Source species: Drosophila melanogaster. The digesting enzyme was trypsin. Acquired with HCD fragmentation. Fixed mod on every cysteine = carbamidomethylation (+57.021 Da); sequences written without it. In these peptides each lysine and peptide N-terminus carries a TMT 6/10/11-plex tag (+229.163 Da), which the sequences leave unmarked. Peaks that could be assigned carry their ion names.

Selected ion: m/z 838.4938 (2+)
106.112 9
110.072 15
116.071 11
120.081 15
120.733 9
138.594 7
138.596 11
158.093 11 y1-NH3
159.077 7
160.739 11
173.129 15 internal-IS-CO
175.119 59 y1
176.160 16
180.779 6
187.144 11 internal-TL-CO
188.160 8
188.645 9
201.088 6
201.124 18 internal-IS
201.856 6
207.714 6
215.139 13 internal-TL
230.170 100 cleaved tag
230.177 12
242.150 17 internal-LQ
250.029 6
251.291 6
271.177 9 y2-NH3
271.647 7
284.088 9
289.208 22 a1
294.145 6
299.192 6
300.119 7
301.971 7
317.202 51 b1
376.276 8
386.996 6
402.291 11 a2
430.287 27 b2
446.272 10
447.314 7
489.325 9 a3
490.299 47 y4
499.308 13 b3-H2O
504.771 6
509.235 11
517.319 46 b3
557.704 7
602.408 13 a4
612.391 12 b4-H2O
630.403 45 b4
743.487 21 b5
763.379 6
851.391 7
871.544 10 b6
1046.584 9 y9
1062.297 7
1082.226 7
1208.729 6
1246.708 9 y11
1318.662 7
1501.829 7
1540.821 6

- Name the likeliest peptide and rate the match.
  #1 SISILQSLDTTLR (99%)

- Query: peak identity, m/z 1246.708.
  What appears at m/z 1246.708 is y11, namely the last 11 residues (SILQSLDTTLR), charge 1+.

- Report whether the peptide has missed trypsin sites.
  There are none.

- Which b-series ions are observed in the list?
  b1, b2, b3, b4, b5 and b6.

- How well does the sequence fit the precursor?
  Theoretical m/z 838.4932; mass error +0.7 ppm.